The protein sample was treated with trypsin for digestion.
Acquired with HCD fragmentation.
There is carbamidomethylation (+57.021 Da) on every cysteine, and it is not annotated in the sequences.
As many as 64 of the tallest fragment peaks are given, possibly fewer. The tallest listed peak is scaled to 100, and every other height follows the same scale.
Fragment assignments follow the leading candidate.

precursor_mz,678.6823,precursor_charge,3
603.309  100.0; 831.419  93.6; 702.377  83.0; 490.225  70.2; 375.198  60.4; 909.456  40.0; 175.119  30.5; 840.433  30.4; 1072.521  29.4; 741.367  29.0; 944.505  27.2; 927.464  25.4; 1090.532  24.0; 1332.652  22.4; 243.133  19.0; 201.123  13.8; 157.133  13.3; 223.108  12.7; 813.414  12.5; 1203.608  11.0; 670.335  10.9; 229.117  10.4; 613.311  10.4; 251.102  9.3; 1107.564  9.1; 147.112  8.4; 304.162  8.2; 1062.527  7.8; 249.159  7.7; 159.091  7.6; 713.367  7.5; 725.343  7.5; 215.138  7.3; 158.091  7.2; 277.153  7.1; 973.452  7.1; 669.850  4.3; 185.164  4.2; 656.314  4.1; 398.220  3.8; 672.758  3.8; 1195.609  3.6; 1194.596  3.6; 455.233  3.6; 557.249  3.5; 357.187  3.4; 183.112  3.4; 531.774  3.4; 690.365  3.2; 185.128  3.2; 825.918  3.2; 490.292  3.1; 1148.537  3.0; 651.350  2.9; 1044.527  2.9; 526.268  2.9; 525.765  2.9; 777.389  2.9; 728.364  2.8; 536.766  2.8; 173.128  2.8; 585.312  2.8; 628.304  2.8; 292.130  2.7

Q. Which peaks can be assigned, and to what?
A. 603.309 y5; 831.419 y7; 702.377 y6; 490.225 y4; 375.198 y3; 909.456 b9-H2O; 175.119 y1; 840.433 b8; 1072.521 b10-H2O; 741.367 b7; 944.505 y8; 927.464 b9; 1090.532 b10; 1332.652 b12; 243.133 int(IE); 201.123 int(EV-CO); 157.133 a2; 223.108 int(SY-CO); 813.414 y7-H2O; 1203.608 b11; 670.335 b6; 229.117 int(EV); 613.311 b5; 251.102 int(SY); 1107.564 y9; 304.162 y2; 249.159 int(LY-CO); 713.367 a7; 215.138 int(IE-CO); 158.091 y1-NH3; 277.153 int(LY); 1195.609 y10 iso1; 1194.596 y10; 455.233 b9-H2O++; 357.187 y3-H2O; 185.128 b2; 536.766 b10-H2O++; 585.312 a5; 292.130 int(YQ)

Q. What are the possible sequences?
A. ALYQHGAVSYIEVLDAER
Match probability: 99%

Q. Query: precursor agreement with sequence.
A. The expected m/z is 678.6812, making the error +1.6 ppm.

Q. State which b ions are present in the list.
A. b2, b5, b6, b7, b8, b9, b10, b11 and b12.